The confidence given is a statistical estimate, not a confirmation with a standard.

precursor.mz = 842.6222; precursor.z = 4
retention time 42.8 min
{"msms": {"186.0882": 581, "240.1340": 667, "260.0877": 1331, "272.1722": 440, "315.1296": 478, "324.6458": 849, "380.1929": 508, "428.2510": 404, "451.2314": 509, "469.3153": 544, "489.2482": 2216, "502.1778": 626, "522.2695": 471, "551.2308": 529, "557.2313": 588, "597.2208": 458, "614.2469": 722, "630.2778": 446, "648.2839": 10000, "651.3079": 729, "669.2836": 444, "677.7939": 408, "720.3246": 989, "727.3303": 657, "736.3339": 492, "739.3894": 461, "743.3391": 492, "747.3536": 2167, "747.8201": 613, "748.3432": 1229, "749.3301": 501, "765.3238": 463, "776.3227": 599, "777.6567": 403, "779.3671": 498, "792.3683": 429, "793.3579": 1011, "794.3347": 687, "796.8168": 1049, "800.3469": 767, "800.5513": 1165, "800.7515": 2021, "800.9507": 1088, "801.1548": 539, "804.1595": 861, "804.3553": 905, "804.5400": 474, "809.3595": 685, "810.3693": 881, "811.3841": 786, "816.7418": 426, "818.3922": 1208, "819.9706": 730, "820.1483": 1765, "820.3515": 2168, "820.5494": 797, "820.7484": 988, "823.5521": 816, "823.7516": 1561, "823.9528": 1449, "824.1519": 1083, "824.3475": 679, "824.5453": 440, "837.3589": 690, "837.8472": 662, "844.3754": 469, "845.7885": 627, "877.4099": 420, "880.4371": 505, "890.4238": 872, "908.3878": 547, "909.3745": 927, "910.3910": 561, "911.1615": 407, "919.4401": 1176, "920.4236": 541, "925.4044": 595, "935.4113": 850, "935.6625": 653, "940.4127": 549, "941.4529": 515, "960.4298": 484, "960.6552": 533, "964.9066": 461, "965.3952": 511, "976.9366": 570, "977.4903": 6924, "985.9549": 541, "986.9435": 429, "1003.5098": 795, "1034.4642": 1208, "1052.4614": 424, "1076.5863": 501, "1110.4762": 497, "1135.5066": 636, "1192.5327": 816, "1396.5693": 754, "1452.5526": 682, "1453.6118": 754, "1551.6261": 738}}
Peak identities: b2 = 186.0882, b3 = 315.1296, y6++ = 324.6458, PGPQ internal = 380.1929, PGPQA internal = 451.2314, PSDSD internal = 502.1778, PGPQAA internal = 522.2695, y5 = 551.2308, b5 = 557.2313, b6-NH3 = 597.2208, b6 = 614.2469, y6-H2O = 630.2778, y6 = 648.2839, y7 = 747.3536, b8-H2O = 792.3683, b8-NH3 = 793.3579, b8 = 810.3693, y8 = 818.3922, b9-NH3 = 908.3878, y9 = 919.4401, b9 = 925.4044, b10-NH3 = 965.3952, y20-H2O++ = 976.9366, y20++ = 985.9549, y10 = 1034.4642, b11 = 1110.4762, y11 = 1135.5066, y12 = 1192.5327, b14 = 1396.5693, y30-H2O++ = 1453.6118
Top hit: NAEQNGPVDGQGDNPGPQAAEQGTDTAVPSDSDK as its M+1 isotope
Confidence: very likely
Theoretical neutral mass: 3365.4516 Da; Taxon: Homo sapiens; Residues whose order the peaks leave open: N1-A2, Q4-N5, P7-V8, G10-Q11, G12-N14, P15-Q22, S30-K34

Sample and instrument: Sampled organism(s): Homo sapiens. Recorded for this sample: material: colorectal cancer cell line; extract: HAMMOC phosphopeptide enrichment (TiO2); strain: HT29. Digestion protease: trypsin. Fragmentation type: HCD.